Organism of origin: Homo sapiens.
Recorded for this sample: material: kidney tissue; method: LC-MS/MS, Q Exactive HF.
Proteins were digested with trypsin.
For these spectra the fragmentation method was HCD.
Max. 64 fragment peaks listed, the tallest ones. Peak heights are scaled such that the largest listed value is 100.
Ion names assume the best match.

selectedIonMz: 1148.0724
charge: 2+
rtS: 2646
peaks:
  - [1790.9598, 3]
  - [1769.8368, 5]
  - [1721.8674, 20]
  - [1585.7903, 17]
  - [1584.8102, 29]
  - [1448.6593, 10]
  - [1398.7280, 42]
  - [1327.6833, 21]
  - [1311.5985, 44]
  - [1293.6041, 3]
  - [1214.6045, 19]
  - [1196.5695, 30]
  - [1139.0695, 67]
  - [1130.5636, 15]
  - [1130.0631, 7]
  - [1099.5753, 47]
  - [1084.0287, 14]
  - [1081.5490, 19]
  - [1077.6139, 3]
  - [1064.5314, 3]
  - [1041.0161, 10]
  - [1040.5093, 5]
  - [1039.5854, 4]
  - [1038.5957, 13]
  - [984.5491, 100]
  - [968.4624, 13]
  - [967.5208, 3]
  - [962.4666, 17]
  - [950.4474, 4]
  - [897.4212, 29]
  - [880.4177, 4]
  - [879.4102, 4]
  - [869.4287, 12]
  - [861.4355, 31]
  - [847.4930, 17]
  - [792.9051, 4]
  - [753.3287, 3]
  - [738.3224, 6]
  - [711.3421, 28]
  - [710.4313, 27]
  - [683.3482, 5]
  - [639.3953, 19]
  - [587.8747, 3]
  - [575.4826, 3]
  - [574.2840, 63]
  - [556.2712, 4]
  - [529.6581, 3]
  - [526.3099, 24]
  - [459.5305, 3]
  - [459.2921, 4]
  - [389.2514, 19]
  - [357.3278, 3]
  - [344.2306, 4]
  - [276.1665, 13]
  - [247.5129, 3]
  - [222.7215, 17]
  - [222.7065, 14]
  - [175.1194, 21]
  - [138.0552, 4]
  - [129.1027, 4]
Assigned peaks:
y1 175.1194
y2 276.1665
y3 389.2514
y4 526.3099
y5 639.3953
y6 710.4313
y7 847.4930
y8 984.5491
y9 1099.5753
y10 1214.6045
y11 1327.6833
y12 1398.7280
y13 1584.8102
y13(2+) 792.9051
y14 1721.8674
y14(2+) 861.4355
y16(2+) 962.4666
y18(2+) 1040.5093
y19(2+) 1084.0287
b6 574.2840
b7 711.3421
b8 897.4212
b9 968.4624
b10 1081.5490
b11 1196.5695
b12 1311.5985
b13 1448.6593
b16 1769.8368
y8-NH3 967.5208
b6-H2O 556.2712
b8-H2O 879.4102
b9-H2O 950.4474
a7 683.3482
a8 869.4287
parent-H2O(2+) 1139.0695
b8-H2O iso1 880.4177
y18(2+) iso1 1041.0161
Possible peptides:
  KSGVSDHWALDDHHALHLTR (99%)
Formula: C100H151N33O30 | Precursor mass error: -0.1 ppm | Backbone bonds with an ion: 17 of 19 | Taxon: Homo sapiens | Stretches of unproven order: G3-V4, S5-D6